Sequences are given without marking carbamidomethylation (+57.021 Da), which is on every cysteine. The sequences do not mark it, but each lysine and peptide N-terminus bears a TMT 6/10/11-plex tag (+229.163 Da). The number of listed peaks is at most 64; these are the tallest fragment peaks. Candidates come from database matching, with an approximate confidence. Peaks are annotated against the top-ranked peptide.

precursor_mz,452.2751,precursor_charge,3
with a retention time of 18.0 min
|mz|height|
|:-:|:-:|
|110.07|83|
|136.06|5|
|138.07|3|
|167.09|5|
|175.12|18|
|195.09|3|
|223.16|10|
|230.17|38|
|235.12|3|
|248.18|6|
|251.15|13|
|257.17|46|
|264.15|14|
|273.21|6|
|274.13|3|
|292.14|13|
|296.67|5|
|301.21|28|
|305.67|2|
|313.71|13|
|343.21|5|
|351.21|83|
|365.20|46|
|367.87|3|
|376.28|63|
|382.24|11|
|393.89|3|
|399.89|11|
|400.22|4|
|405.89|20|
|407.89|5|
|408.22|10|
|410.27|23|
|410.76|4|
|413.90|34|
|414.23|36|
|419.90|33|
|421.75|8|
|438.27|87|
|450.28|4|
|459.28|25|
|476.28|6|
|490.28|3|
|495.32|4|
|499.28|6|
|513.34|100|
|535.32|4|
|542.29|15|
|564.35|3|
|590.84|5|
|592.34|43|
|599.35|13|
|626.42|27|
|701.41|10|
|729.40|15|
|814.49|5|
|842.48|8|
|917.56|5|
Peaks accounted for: H immonium 110.07; GH-CO internal 167.09; GH internal 195.09; HL-CO internal 223.16; intact tag 230.17; HP internal 235.12; HL internal 251.15; y2++ 257.17; a1 273.21; HPG internal 292.14; b4++ 296.67; b1 301.21; y3++ 313.71; b5++ 365.20; y1 376.28; y4++ 382.24; a2 410.27; y5++ 410.76; b6++ 421.75; b2 438.27; y6++ 459.28; b7++ 490.28; y2-H2O 495.32; y2 513.34; b3 535.32; PGHLH internal 542.29; a4 564.35; b4 592.34; y3 626.42; a5 701.41; b5 729.40; a6 814.49; b6 842.48; y6 917.56
Top candidate: AHPGHLHK (confidence 0.99)
Molecular formula: C56[13C]8H101N17[15N]2O13 | Theoretical neutral mass: 1353.8035 Da | Precursor error: -0.0 ppm | Intensity explained: 70% | Cleavages seen: 7 of 7 | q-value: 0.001 | From protein: Insulin-like growth factor-binding protein-like 1 (IGFBPL1, Q8WX77) | Species: Homo sapiens | Residues whose order the peaks leave open: none

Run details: Origin (species): Homo sapiens. Experimental condition: strain: NCI-H1155; material: cells; health: lung cancer cell line; dose: 1 µM; time: 3 h; extract: IMAC phosphopeptide enrichment; tmt channels: DMSO vehicle, foretinib, cabozantinib (duplicates each). Digest: trypsin. MS instrument: Q Exactive.